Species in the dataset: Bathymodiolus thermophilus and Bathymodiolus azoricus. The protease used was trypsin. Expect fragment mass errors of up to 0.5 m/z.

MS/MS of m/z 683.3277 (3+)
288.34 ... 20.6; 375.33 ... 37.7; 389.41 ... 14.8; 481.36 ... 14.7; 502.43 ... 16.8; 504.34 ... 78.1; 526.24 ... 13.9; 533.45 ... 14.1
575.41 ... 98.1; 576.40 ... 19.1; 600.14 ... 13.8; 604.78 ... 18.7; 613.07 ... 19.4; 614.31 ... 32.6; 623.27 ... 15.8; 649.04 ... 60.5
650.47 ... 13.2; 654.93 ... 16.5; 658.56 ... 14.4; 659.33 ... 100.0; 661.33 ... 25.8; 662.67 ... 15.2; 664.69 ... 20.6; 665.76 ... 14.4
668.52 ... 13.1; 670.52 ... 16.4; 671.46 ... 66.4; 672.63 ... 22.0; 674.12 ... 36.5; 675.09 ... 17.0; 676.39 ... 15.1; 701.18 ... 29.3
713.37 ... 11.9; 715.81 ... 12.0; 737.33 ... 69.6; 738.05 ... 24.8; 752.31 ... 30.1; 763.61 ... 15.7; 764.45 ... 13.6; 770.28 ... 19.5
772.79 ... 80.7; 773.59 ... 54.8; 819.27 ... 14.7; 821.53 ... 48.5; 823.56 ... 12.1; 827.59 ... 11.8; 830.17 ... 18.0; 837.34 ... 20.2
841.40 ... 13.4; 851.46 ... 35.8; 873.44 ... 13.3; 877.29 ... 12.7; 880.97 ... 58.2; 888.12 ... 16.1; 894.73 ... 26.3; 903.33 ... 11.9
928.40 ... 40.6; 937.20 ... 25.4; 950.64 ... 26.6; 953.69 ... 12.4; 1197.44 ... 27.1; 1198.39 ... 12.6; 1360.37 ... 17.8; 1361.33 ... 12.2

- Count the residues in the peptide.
  17 amino acid residues.

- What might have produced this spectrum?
  FIANDEESYQYLAESIR
Match confidence: confident

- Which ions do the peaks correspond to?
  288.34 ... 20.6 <y2 or y5^2>; 375.33 ... 37.7 <y3>; 389.41 ... 14.8 <n/a>; 481.36 ... 14.7 <y8-18^2>; 502.43 ... 16.8 <n/a>; 504.34 ... 78.1 <y4>; 526.24 ... 13.9 <b9-18^2>; 533.45 ... 14.1 <n/a>
575.41 ... 98.1 <y5>; 576.40 ... 19.1 <y5+i>; 600.14 ... 13.8 <n/a>; 604.78 ... 18.7 <n/a>; 613.07 ... 19.4 <n/a>; 614.31 ... 32.6 <n/a>; 623.27 ... 15.8 <n/a>; 649.04 ... 60.5 <n/a>
650.47 ... 13.2 <n/a>; 654.93 ... 16.5 <n/a>; 658.56 ... 14.4 <n/a>; 659.33 ... 100.0 <n/a>; 661.33 ... 25.8 <n/a>; 662.67 ... 15.2 <n/a>; 664.69 ... 20.6 <n/a>; 665.76 ... 14.4 <n/a>
668.52 ... 13.1 <n/a>; 670.52 ... 16.4 <n/a>; 671.46 ... 66.4 <n/a>; 672.63 ... 22.0 <n/a>; 674.12 ... 36.5 <n/a>; 675.09 ... 17.0 <n/a>; 676.39 ... 15.1 <n/a>; 701.18 ... 29.3 <n/a>
713.37 ... 11.9 <n/a>; 715.81 ... 12.0 <n/a>; 737.33 ... 69.6 <b12^2>; 738.05 ... 24.8 <n/a>; 752.31 ... 30.1 <n/a>; 763.61 ... 15.7 <n/a>; 764.45 ... 13.6 <n/a>; 770.28 ... 19.5 <n/a>
772.79 ... 80.7 <b13^2>; 773.59 ... 54.8 <n/a>; 819.27 ... 14.7 <n/a>; 821.53 ... 48.5 <n/a>; 823.56 ... 12.1 <n/a>; 827.59 ... 11.8 <n/a>; 830.17 ... 18.0 <n/a>; 837.34 ... 20.2 <b14^2>
841.40 ... 13.4 <n/a>; 851.46 ... 35.8 <y7>; 873.44 ... 13.3 <n/a>; 877.29 ... 12.7 <n/a>; 880.97 ... 58.2 <b15^2>; 888.12 ... 16.1 <n/a>; 894.73 ... 26.3 <y15^2>; 903.33 ... 11.9 <n/a>
928.40 ... 40.6 <b16-18^2>; 937.20 ... 25.4 <n/a>; 950.64 ... 26.6 <n/a>; 953.69 ... 12.4 <n/a>; 1197.44 ... 27.1 <b10>; 1198.39 ... 12.6 <b10+i>; 1360.37 ... 17.8 <n/a>; 1361.33 ... 12.2 <n/a>

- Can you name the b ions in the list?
  b10, b12, b13, b14 and b15.

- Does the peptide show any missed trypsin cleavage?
  No site was missed.

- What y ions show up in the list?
  y3, y4, y5, y7 and y15.

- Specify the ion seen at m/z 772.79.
  m/z: 772.79 | Ion: b13^2 | Description: the first 13 residues (FIANDEESYQYLA), charge 2+